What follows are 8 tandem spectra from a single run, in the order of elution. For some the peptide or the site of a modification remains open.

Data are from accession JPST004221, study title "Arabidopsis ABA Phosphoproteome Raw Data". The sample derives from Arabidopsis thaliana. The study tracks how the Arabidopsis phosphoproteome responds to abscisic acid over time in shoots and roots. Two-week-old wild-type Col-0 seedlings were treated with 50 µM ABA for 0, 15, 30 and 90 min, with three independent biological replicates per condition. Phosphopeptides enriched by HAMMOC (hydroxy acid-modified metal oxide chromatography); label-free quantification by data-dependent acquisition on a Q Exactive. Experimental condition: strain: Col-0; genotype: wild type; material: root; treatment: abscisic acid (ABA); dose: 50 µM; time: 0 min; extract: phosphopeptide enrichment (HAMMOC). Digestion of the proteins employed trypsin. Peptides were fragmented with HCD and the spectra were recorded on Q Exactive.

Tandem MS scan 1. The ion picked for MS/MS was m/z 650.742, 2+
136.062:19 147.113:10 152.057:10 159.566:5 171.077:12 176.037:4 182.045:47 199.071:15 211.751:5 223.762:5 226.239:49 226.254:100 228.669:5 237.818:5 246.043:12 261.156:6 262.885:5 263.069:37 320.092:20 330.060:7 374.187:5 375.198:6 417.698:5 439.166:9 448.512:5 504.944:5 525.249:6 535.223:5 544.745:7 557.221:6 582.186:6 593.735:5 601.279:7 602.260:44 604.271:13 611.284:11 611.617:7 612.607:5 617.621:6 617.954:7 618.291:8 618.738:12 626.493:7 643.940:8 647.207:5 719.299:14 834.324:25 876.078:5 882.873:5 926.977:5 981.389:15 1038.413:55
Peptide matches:
1. DM(ox)GFDDNN(deam)NNK | tentative, 55%
2. DM(ox)GFDDN(deam)NNNK | speculative, 35%
The peaks do not settle the modification site.
Matched peaks (top candidate): 147.11 (y1), 261.16 (y2), 375.20 (y3), 604.27 (y5), 719.30 (y6), 834.32 (y7), 981.39 (y8), 1038.41 (y9), 263.07 (b2), 320.09 (b3), 582.19 (b5), 199.07 (b2-CH4SO), 618.74 (p-CH4SO++)

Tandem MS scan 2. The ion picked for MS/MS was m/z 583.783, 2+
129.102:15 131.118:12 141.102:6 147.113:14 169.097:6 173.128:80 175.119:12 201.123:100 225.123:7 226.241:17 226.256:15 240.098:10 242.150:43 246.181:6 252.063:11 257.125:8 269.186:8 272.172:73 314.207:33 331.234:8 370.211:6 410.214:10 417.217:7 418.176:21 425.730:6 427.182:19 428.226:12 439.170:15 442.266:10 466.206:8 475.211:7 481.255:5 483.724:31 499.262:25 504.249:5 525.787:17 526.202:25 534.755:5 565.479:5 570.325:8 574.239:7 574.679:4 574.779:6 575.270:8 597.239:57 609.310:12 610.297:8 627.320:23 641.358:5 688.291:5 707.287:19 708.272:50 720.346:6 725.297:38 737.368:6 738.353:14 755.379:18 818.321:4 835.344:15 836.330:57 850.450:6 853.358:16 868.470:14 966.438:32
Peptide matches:
1. SLLQQASS(ph)PR | firm, 98%
Matched peaks: 175.12 (y1), 272.17 (y2), 439.17 (y3), 526.20 (y4), 597.24 (y5), 725.30 (y6), 853.36 (y7), 427.18 (y7++), 966.44 (y8), 483.72 (y8++), 201.12 (b2), 314.21 (b3), 442.27 (b4), 570.33 (b5), 641.36 (b6), 428.23 (y4-H3PO4), 499.26 (y5-H3PO4), 627.32 (y6-H3PO4), 707.29 (y6-H2O), 708.27 (y6-NH3), 755.38 (y7-H3PO4), 835.34 (y7-H2O), 836.33 (y7-NH3), 418.18 (y7-H2O++), 868.47 (y8-H3PO4), 475.21 (y8-NH3++), 173.13 (a2), 574.78 (p-H2O++), 575.27 (p-NH3++), 242.15 (internal-LQ), 257.13 (internal-QQ), 370.21 (internal-LQQ)

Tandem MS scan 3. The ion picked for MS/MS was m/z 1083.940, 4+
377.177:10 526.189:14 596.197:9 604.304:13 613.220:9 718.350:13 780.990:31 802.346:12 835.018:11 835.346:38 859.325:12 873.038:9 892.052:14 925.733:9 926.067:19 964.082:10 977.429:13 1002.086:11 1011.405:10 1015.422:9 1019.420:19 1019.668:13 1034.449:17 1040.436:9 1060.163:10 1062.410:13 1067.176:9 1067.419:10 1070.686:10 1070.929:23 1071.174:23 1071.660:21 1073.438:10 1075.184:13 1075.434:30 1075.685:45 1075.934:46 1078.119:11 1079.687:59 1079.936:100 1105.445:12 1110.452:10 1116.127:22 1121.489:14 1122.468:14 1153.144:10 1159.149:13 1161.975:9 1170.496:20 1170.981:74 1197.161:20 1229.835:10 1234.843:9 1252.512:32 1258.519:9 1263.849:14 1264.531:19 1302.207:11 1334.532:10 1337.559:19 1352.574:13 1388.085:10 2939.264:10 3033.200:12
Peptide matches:
1. EEGNNSNNQNNDNNTGIYPHMNEEHNSGSSGGSN(deam)NNLDSR | good, 85%
2. none of these | speculative, 15%
Matched peaks: 377.18 (y3), 604.30 (y5), 718.35 (y6), 977.43 (y9), 1034.45 (y10), 1121.49 (y11), 1352.57 (y14), 802.35 (y16++), 1122.47 (y21++), 1170.98 (y22++), 780.99 (y22+++), 1252.51 (y23++), 835.35 (y23+++), 873.04 (y24+++), 1337.56 (y25++), 892.05 (y25+++), 1388.09 (y26++), 925.73 (y26+++), 1078.12 (y30+++), 1116.13 (y31+++), 1234.84 (y34+++), 1263.85 (y35+++), 1019.42 (y38++++), 859.33 (b8), 1161.98 (y22-H2O++), 526.19 (b5-H2O), 613.22 (b6-H2O), 1105.45 (b20-NH3++), 1079.69 (p-NH3++++), 926.07 (y26+++ isotope), 1019.67 (y38++++ isotope), 1079.94 (p-NH3++++ isotope)

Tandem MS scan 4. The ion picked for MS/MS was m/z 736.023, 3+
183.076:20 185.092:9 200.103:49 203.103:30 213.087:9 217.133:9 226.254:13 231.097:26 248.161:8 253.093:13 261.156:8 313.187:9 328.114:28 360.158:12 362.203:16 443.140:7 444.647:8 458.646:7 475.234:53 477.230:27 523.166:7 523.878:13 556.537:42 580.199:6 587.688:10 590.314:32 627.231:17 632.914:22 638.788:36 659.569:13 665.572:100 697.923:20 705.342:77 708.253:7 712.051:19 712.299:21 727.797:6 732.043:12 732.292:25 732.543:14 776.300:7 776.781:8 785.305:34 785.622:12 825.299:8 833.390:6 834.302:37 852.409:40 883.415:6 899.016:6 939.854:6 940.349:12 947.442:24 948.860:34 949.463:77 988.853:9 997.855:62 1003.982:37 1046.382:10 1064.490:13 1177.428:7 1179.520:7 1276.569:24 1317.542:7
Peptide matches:
1. AQLGATLN(deam)HYNNEYGNAINK | speculative, 15%
2. AQLGATLNHYN(deam)NEYGNAINK | speculative, 15%
3. AQLGATLNHYNN(deam)EYGNAINK | speculative, 10%
4. AQLGATLNHYNNEYGN(deam)AINK | speculative, 10%
5. none of these | tentative, 50%
The peaks do not settle the modification site.
Matched peaks (top candidate): 261.16 (y2), 883.42 (y15++), 947.44 (y17++), 1003.98 (y18++), 200.10 (b2), 313.19 (b3), 183.08 (b2-NH3)

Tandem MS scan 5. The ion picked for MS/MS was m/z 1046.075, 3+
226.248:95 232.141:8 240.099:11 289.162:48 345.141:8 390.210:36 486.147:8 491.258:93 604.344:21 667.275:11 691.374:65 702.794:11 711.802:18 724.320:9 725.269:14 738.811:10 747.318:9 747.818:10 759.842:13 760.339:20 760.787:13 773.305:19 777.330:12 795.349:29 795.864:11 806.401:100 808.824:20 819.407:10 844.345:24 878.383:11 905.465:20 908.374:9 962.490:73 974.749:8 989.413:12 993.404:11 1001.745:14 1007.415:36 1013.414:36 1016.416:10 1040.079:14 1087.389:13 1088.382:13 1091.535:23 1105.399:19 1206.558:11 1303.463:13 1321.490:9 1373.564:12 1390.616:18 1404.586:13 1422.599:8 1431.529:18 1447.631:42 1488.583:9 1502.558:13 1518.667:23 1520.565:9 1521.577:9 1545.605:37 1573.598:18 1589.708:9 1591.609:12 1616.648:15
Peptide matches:
1. EQT(ph)S(ph)RITESEQAAGDS(ph)DEGVDSITTGGR | fair, 70%
2. EQTS(ph)RIT(ph)ESEQAAGDS(ph)DEGVDSITTGGR | speculative, 20%
3. EQT(ph)SRIT(ph)ESEQAAGDS(ph)DEGVDSITTGGR | speculative, 5%
The peaks do not settle the modification site.
Matched peaks (top candidate): 232.14 (y2), 289.16 (y3), 390.21 (y4), 491.26 (y5), 604.34 (y6), 691.37 (y7), 806.40 (y8), 905.47 (y9), 962.49 (y10), 1091.54 (y11), 1206.56 (y12), 1373.56 (y13), 1488.58 (y14), 1545.61 (y15), 773.31 (y15++), 1616.65 (y16), 808.82 (y16++), 844.35 (y17++), 908.37 (y18++), 1016.42 (y20++), 1105.40 (b8), 725.27 (b11++), 1520.57 (b12), 760.79 (b12++), 1591.61 (b13), 1390.62 (y14-H3PO4), 1447.63 (y15-H3PO4), 724.32 (y15-H3PO4++), 1518.67 (y16-H3PO4), 759.84 (y16-H3PO4++), 1589.71 (y17-H3PO4), 795.35 (y17-H3PO4++), 240.10 (b2-H2O), 777.33 (b6-H3PO4), 878.38 (b7-H3PO4), 1007.42 (b8-H3PO4), 1087.39 (b8-H2O), 1088.38 (b8-NH3), 1303.46 (b10-H2O), 1431.53 (b11-H2O), 1422.60 (b12-H3PO4), 1502.56 (b12-H2O), 711.80 (b12-H3PO4++), 1573.60 (b13-H2O), 747.32 (b13-H3PO4++), 1013.41 (p-H3PO4+++), 1040.08 (p-H2O+++), 345.14 (internal-SEQ), 747.82 (b13-H3PO4++ isotope), 760.34 (y16-H3PO4++ isotope), 1521.58 (b12 isotope)

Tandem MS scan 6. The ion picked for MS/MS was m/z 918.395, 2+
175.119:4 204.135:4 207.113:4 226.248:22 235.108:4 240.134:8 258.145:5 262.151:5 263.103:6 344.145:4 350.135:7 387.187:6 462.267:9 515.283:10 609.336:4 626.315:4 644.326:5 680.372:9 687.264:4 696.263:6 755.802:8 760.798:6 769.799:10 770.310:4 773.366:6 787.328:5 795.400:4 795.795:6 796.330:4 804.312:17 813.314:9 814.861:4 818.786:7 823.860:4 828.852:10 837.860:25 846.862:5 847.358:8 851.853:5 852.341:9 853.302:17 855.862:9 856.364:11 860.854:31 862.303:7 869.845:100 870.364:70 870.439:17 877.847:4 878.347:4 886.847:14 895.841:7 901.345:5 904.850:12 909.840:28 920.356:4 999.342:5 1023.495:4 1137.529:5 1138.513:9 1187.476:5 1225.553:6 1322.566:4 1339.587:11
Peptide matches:
1. FDSFNSN(deam)NNDAFSLSR | fair, 80%
2. none of these | speculative, 20%
Matched peaks: 175.12 (y1), 262.15 (y2), 462.27 (y4), 609.34 (y5), 680.37 (y6), 795.40 (y7), 1023.50 (y9), 1138.51 (y10), 1225.55 (y11), 1339.59 (y12), 263.10 (b2), 350.14 (b3), 1322.57 (y12-NH3), 235.11 (a2)

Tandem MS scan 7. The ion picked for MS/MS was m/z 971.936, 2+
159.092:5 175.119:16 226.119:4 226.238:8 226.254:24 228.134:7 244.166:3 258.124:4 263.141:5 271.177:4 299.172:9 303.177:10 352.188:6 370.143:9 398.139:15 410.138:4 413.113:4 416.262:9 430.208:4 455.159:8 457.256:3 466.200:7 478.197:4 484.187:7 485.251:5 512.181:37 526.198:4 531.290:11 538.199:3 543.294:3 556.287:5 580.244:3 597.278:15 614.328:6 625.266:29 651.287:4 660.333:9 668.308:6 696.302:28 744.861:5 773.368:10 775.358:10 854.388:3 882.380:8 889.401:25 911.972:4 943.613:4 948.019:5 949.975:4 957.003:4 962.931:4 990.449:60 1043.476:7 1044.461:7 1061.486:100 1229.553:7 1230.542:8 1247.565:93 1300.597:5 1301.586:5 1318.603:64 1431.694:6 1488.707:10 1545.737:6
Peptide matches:
1. C(triox)FVGGLAWATNDEDLQR | good, 85%
2. none of these | speculative, 15%
Matched peaks: 175.12 (y1), 303.18 (y2), 416.26 (y3), 531.29 (y4), 660.33 (y5), 775.36 (y6), 889.40 (y7), 990.45 (y8), 1061.49 (y9), 1247.57 (y10), 1318.60 (y11), 1431.69 (y12), 1488.71 (y13), 744.86 (y13++), 1545.74 (y14), 773.37 (y14++), 398.14 (b3), 455.16 (b4), 512.18 (b5), 625.27 (b6), 696.30 (b7), 882.38 (b8), 1043.48 (y9-H2O), 1044.46 (y9-NH3), 1229.55 (y10-H2O), 1230.54 (y10-NH3), 1300.60 (y11-H2O), 1301.59 (y11-NH3), 651.29 (y11-NH3++), 370.14 (a3), 484.19 (a5), 668.31 (a7), 854.39 (a8), 962.93 (p-H2O++), 228.13 (internal-GGL), 258.12 (internal-AW), 299.17 (internal-GGLA), 430.21 (internal-AWAT), 159.09 (imm. W)

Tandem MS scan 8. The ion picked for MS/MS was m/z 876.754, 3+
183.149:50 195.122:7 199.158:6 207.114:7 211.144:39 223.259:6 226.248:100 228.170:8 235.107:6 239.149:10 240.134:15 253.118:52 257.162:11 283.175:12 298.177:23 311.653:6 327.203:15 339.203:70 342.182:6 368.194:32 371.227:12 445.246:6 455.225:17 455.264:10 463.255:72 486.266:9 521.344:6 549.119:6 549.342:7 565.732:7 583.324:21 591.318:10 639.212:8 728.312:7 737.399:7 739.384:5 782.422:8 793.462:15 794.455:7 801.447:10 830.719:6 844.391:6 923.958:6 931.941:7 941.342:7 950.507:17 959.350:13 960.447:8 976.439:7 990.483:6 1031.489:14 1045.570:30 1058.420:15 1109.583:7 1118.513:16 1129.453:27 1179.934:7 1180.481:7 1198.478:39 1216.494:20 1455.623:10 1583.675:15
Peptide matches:
1. APSFS(ph)STSNVASPAAQPFPIQPISF | speculative, 30%
2. APSFSS(ph)TSNVASPAAQPFPIQPISF | speculative, 25%
3. APS(ph)FSSTSNVASPAAQPFPIQPISF | speculative, 20%
4. APSFSSTS(ph)NVASPAAQPFPIQPISF | speculative, 5%
5. none of these | speculative, 20%
The peaks do not settle the modification site.
Matched peaks (top candidate): 253.12 (y2), 463.26 (y4), 591.32 (y5), 801.45 (y7), 1045.57 (y9), 959.35 (b9), 1058.42 (b10), 1129.45 (b11), 1216.49 (b12), 1455.62 (b15), 1583.68 (b16), 235.11 (y2-H2O), 445.25 (y4-H2O), 639.21 (b6-H2O), 941.34 (b9-H2O), 960.45 (b10-H3PO4), 1031.49 (b11-H3PO4), 1118.51 (b12-H3PO4), 1198.48 (b12-H2O), 240.13 (internal-PAA), 298.18 (internal-PIS), 339.20 (internal-PIQ), 342.18 (internal-PFP), 368.19 (internal-PAAQ), 455.26 (internal-PFPI), 549.34 (internal-PIQPI), 583.32 (internal-PFPIQ)